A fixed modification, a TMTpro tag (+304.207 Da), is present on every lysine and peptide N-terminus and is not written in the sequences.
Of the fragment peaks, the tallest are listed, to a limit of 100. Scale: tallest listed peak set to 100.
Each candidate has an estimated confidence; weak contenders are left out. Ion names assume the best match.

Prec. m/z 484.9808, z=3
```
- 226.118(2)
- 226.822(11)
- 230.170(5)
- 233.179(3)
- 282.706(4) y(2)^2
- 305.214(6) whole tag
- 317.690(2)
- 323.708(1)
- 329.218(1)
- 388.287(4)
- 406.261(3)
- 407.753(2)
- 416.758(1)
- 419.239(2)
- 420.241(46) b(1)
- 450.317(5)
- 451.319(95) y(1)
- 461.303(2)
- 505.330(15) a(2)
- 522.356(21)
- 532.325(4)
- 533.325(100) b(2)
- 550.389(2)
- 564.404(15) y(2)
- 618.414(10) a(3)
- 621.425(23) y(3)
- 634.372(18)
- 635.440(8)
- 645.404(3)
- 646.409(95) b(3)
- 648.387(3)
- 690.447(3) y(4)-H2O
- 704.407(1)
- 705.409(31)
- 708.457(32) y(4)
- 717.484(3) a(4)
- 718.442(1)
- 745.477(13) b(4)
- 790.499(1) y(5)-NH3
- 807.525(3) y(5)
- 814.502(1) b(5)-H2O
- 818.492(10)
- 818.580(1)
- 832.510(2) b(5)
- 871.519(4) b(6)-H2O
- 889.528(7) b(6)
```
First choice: DIIVSGLK
Conf.: confident
Chemical formula: C54[13C]14H119N11[15N]4O18
Mass error: -0.2 ppm
Explained intensity: 77%
Bonds covered: 7 of 7
Protein: Glutamine--fructose-6-phosphate aminotransferase [isomerizing] (glmS, Q6MHW0)
Protein positions: 15-22
Species: Bdellovibrio bacteriovorus
Apparently also in the isolation window: TVEAILAK/3 at m/z 484.98, with y(2) 522.356, b(3) 634.372, y(3) 635.440, b(4) 705.409, b(5) 818.492

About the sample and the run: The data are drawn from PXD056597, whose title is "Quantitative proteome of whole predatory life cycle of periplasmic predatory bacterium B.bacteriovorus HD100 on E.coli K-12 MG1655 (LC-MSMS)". Taxon: Bdellovibrio bacteriovorus HD100. Conditions of this sample: strain: HD100 and K-12 MG1655; material: cell pellet; genotype: wild type; medium: Ca/HEPES buffer. Digestion enzyme: trypsin. Measurements were performed with Orbitrap Fusion Lumos as the instrument.